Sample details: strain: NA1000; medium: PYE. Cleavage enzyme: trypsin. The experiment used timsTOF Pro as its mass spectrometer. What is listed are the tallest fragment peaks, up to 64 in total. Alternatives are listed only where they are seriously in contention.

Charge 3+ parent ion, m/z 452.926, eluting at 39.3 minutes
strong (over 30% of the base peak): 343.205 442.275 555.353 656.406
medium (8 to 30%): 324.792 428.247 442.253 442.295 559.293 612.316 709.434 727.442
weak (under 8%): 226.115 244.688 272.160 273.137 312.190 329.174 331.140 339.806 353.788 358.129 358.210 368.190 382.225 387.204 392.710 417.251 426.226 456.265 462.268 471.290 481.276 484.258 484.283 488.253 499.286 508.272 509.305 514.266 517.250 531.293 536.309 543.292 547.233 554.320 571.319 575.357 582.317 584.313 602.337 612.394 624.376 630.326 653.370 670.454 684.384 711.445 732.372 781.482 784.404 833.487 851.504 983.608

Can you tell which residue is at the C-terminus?
It is arginine (R).

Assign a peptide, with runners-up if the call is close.
MATALAAATIVAPR
How sure: confident
Also possible: none found

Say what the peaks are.
442.275: y4; 656.406: y6; 555.353: y5; 343.205: y3; 727.442: y7; 709.434: y7-H2O; 612.316: b7-H2O; 559.293: b6; 784.404: b9-H2O; 630.326: b7; 531.293: a6; 488.253: b5; 851.504: y9-H2O

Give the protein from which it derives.
Malonyl CoA-acyl carrier protein transacylase (CCNA_01746, A0A0H3C853), residues 215 to 228.

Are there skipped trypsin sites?
No site was missed.

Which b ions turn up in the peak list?
b5, b6 and b7.